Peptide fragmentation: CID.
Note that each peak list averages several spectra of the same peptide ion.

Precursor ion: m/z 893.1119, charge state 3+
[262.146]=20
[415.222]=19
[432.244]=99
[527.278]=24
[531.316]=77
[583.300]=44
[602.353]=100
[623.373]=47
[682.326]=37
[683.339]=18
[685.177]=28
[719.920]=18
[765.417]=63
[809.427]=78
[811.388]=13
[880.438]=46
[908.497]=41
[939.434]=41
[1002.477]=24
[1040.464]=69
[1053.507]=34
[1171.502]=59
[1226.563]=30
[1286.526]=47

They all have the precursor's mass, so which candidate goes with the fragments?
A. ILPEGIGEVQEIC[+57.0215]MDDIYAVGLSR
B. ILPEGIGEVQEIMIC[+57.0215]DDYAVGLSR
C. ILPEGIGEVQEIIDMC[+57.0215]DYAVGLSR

The peptide is ILPEGIGEVQEIIDMC[+57.0215]DYAVGLSR (C). Matched b and y ions by option: 8 for A, 9 for B and 12 for C.

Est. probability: 0.99
Peak identities: 262.146 is y2 | 415.222 is y4-NH3 | 432.244 is y4 | 531.316 is y5 | 602.353 is y6 | 623.373 is b6 | 765.417 is y7 | 809.427 is b8 | 880.438 is y8 | 908.497 is b9 | 1040.464 is y9 | 1171.502 is y10 | 1286.526 is y11